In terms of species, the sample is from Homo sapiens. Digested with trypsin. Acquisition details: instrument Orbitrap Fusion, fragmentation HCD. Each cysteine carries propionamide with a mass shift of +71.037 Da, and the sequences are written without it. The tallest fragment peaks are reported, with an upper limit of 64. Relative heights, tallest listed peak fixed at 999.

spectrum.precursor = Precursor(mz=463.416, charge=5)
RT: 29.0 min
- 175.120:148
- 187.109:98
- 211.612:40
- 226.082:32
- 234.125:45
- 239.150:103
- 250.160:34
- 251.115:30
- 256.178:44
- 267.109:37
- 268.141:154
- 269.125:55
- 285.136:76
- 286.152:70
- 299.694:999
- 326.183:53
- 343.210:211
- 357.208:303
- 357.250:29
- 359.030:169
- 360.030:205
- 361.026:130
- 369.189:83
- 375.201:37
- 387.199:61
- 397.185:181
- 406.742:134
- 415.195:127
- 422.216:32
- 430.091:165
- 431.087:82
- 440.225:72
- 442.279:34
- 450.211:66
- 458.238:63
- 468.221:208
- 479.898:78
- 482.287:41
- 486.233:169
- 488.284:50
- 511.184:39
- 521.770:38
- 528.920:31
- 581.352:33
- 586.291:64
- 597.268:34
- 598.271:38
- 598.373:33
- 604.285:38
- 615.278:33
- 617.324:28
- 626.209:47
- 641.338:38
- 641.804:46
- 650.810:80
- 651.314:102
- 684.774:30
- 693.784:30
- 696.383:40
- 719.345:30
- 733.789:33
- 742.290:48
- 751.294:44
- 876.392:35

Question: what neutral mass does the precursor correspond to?
2312.044 Da, found by subtracting 1.00728 from the m/z and multiplying the difference by 5.

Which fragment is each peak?
175.120 [y1]; 343.210 [y3]; 250.160 [y4++]; 299.694 [y5++]; 357.208 [y6++]; 406.742 [y7++]; 521.770 [y9++]; 586.291 [y10++]; 650.810 [y11++]; 719.345 [y12++]; 479.898 [y12+++]; 528.920 [y13+++]; 286.152 [b2]; 415.195 [b3]; 486.233 [b4]; 615.278 [b5]; 876.392 [b7]; 693.784 [b11++]; 751.294 [b12++]; 326.183 [y3-NH3]; 482.287 [y4-NH3]; 581.352 [y5-NH3]; 696.383 [y6-NH3]; 641.804 [y11-H2O++]; 268.141 [b2-H2O]; 269.125 [b2-NH3]; 397.185 [b3-H2O]; 468.221 [b4-H2O]; 597.268 [b5-H2O]; 684.774 [b11-H2O++]; 742.290 [b12-H2O++]; 387.199 [a3]; 458.238 [a4]; 256.178 [int(VR)]; 267.109 [int(HE)]; 285.136 [int(FH)]; 511.184 [int(HEED)]; 651.314 [y11++ isotope]

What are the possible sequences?
EREAENFHEEDDVDVRPAR
Probability correct: 0.99

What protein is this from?
Nexilin (NEXN, Q0ZGT2), residues 483 to 501.